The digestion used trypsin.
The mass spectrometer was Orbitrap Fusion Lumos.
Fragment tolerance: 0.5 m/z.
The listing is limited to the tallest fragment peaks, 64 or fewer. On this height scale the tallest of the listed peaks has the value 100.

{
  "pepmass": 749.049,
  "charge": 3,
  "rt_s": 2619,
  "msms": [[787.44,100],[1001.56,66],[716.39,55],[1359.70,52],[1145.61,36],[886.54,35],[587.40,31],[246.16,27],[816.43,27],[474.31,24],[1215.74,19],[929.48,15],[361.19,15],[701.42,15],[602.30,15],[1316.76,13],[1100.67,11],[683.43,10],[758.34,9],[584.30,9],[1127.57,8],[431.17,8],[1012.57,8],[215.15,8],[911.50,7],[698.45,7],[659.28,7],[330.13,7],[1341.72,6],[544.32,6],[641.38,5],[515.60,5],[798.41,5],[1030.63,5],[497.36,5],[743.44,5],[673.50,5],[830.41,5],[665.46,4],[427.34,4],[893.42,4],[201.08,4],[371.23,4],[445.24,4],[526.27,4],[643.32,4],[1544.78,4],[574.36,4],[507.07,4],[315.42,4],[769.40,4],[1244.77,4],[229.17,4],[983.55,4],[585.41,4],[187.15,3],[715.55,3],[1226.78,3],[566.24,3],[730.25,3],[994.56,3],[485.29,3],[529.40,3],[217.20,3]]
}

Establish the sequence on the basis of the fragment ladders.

Converting the precursor at m/z 749.049 (3+) to neutral mass gives 2244.125 Da.

y ladder (C-terminus first), start = water + proton (19.018):
y2 246.16: +227.14 = a gap (could be A + R, or K/Q + V, or L/I + N, in either order)
y3 361.19: +115.03 = D
y4 474.31: +113.12 = L/I
y5 587.40: +113.09 = L/I
y6 716.39: +128.99 = E
y7 787.44: +71.05 = A
y8 886.54: +99.10 = V
y9 1001.56: +115.02 = D
y10 1100.67: +99.11 = V
y11 1215.74: +115.07 = D
y12 1316.76: +101.02 = T
y14 1544.78: +228.02 = a gap (could be D + L/I, or E + V, or M + P, or N + N, in either order)
What remains between the final y ion and the whole peptide (MH+)? 700.35 = residues not identified by this step

b series, reading in from the N-terminus, initial value a proton (1.007):
b? 602.30: +601.29 = residues not identified by this step
b? 701.42: +99.12 = V
b? 816.43: +115.01 = D
b? 929.48: +113.05 = L/I
b? 1030.63: +101.15 = T
b? 1145.61: +114.98 = D
b? 1244.77: +99.16 = V
b? 1359.70: +114.93 = D

What the steps support is (601.29 Da)VDLTDVDVAELLD(227.14 Da); they leave the rest open. Leu and Ile weigh the same, so both are written L.

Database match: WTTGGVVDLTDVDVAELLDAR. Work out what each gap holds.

WTTGGV accounts for the 601.29 gap (calc. 601.286).
AR accounts for the 227.14 gap (calc. 227.138).
Total: 2244.127 Da calculated, 2244.125 Da from the precursor.

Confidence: 0.99
Peak labels: {"229.17": "y2-17", "246.16": "y2", "361.19": "y3", "371.23": "b3-18", "474.31": "y4", "485.29": "b5-18", "574.36": "a6", "584.30": "b6-18", "585.41": "b6-18+i", "587.40": "y5", "602.30": "b6", "683.43": "b7-18", "698.45": "y6-18", "701.42": "b7", "715.55": "y13^2", "716.39": "y6", "769.40": "y7-18", "787.44": "y7", "798.41": "b8-18", "816.43": "b8", "886.54": "y8", "911.50": "b9-18", "929.48": "b9", "983.55": "y9-18", "1001.56": "y9", "1012.57": "b10-18", "1030.63": "b10", "1100.67": "y10", "1127.57": "b11-18", "1145.61": "b11", "1215.74": "y11", "1244.77": "b12", "1316.76": "y12", "1341.72": "b13-18", "1359.70": "b13", "1544.78": "y14"}